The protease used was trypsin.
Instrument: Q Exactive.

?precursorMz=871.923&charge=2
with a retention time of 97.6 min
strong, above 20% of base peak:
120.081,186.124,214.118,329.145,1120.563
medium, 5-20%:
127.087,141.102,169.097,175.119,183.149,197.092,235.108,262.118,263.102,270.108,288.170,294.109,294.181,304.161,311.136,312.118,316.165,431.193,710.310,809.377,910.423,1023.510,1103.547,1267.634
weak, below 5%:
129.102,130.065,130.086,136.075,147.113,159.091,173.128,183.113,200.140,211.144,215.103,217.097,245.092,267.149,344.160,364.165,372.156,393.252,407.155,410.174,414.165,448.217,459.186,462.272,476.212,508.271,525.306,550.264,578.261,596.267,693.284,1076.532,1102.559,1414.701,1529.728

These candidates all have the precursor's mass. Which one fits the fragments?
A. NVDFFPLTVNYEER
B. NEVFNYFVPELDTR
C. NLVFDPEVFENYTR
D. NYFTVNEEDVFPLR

A, i.e. NVDFFPLTVNYEER. b and y ions matched in the spectrum: 14 for A, 1 for B, 1 for C and 1 for D.

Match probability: 0.99
Fragment annotation: {"immonium F": 120.081, "immonium Y": 136.075, "y1": 175.119, "internal-PL-CO": 183.149, "a2": 186.124, "b2-NH3": 197.092, "internal-PL": 211.144, "b2": 214.118, "internal-VD": 215.103, "internal-DF-CO": 235.108, "internal-DF": 263.102, "y2": 304.161, "b3-H2O": 311.136, "b3-NH3": 312.118, "b3": 329.145, "internal-NYE": 407.155, "internal-DFF": 410.174, "a4": 448.217, "b4-NH3": 459.186, "b4": 476.212, "internal-PLTVN": 525.306, "y4-H2O": 578.261, "y4": 596.267, "y5-NH3": 693.284, "y5": 710.310, "y6": 809.377, "y7": 910.423, "y8": 1023.510, "y9-H2O": 1102.559, "y9": 1120.563, "y10": 1267.634, "y11": 1414.701, "y12": 1529.728}